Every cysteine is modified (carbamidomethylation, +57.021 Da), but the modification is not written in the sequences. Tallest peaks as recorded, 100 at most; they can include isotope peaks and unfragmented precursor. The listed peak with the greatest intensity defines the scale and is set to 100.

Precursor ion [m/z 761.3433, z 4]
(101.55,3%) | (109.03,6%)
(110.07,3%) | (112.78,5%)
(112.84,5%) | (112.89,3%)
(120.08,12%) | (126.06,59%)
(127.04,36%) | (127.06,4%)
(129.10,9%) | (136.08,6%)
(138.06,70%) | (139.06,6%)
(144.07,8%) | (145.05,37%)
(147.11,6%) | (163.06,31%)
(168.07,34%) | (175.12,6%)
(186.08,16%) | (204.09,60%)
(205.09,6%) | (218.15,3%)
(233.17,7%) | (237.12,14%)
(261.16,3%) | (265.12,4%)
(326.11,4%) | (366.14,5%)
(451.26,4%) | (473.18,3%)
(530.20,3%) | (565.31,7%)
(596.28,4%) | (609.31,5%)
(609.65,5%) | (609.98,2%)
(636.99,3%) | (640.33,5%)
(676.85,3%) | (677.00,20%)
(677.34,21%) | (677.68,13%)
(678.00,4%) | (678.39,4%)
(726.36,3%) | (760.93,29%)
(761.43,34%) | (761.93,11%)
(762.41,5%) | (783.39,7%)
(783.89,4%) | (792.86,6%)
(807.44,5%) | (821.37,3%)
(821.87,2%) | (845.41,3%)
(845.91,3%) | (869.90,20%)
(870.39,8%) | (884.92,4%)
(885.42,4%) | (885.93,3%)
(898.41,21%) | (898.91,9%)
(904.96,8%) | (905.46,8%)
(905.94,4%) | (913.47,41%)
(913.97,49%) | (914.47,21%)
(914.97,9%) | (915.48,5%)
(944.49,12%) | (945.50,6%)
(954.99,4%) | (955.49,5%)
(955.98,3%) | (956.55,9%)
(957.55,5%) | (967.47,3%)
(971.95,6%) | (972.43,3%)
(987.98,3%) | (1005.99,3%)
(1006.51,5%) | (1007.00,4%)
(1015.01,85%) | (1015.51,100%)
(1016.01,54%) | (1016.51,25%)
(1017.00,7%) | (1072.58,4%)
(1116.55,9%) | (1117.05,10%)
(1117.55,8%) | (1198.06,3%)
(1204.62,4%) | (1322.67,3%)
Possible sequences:
#1 FLNESYKHEQVYIR, glycosylated (about 1216 Da of glycan, composition uncertain) 0.90
Neutral mass: 3041.344 Da
Fragment assignments:
- 110.07: Imm-H
- 120.08: Imm-F
- 136.08: Imm-Y
- 138.06: HexNAc fragment oxonium
- 139.06: HexNAc fragment oxonium isotope
- 144.07: HexNAc fragment oxonium
- 168.07: HexNAc-2H2O oxonium
- 175.12: y1+
- 186.08: HexNAc-H2O oxonium
- 204.09: HexNAc oxonium
- 205.09: HexNAc oxonium isotope
- 233.17: a2+
- 261.16: b2+
- 366.14: HexHexNAc oxonium
- 451.26: y3+
- 609.31: y9-H2O++
- 677.00: Y1+++
- 677.34: Y1+++ isotope
- 677.68: Y1+++ 2nd isotope
- 678.00: Y1+++ 3rd isotope
- 678.39: y5+
- 726.36: y11++
- 783.39: y12++
- 807.44: y6+
- 913.47: Y0++
- 913.97: Y0++ isotope
- 914.47: Y0++ 2nd isotope
- 914.97: Y0++ 3rd isotope
- 944.49: y7+
- 945.50: y7+ isotope
- 1015.01: Y1++
- 1015.51: Y1++ isotope
- 1016.01: Y1++ 2nd isotope
- 1016.51: Y1++ 3rd isotope
- 1072.58: y8+
- 1116.55: Y2++
- 1117.05: Y2++ isotope
- 1117.55: Y2++ 2nd isotope
- 1322.67: y10+

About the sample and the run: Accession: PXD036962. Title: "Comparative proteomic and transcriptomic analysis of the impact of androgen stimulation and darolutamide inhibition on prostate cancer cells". The sample was taken from Homo sapiens. Sample conditions: strain: VCaP; material: prostate cancer cell line. Enzymatic digestion was performed using trypsin. Setup: Q Exactive Plus, HCD.